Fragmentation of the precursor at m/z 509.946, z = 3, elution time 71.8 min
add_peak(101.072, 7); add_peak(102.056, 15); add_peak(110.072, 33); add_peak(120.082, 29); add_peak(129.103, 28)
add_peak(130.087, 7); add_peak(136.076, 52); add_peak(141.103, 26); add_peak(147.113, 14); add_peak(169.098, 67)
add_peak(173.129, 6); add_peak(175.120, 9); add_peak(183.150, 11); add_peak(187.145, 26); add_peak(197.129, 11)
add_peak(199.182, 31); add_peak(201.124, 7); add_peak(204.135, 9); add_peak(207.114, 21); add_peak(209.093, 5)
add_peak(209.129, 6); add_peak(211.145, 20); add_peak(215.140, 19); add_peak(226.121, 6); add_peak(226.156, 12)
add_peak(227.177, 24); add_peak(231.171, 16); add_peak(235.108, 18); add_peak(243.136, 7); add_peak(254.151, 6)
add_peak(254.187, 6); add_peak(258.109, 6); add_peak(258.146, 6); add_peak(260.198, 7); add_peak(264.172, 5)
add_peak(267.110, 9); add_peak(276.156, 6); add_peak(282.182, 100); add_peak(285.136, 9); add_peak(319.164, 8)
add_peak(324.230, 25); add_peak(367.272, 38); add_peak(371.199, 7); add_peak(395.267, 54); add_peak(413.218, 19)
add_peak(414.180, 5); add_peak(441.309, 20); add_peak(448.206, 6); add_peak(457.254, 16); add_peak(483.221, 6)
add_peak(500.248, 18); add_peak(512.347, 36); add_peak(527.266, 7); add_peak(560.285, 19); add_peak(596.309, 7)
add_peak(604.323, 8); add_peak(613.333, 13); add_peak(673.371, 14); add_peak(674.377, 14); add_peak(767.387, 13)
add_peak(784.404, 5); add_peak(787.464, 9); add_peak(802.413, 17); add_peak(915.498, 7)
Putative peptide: NKQEILEIFHEK
Reliability: 99%
Mods: none; Chemical formula: C69H110N18O21; Calculated monoisotopic mass: 1526.8093 Da; Cleavages seen: 8 of 11; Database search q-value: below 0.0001; From protein: Sulfurtransferase (CAALFM_C209960WA, A0A1D8PIJ8); Location: 248-259; Measured neutral mass: 1526.816 Da
Marked peaks: y1+ +K (147.113), y2+ +E (276.156), y3+ +H (413.218), y3++ (207.114), y4+ +F (560.285), y5+ +I (673.371), y6+ +E (802.413), y7+ +L (915.498), b4+ (500.248), b5+ +I (613.333), y1-H2O+ (129.103), y1-NH3+ (130.087), y2-H2O+ (258.146), y6-H2O+ (784.404), b2-NH3+ (226.121), b4-NH3+ (483.221), b5-NH3+ (596.309), internal FHE (414.180), internal EIFH (527.266), imm Q (101.072), imm E (102.056), imm H (110.072), imm F (120.082)

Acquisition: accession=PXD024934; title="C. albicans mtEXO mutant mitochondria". Organism: Candida albicans. The sample: material: isolated mitochondria; extract: FASP trypsin digest. The digest was prepared with trypsin. Setup: LTQ Orbitrap Elite, HCD.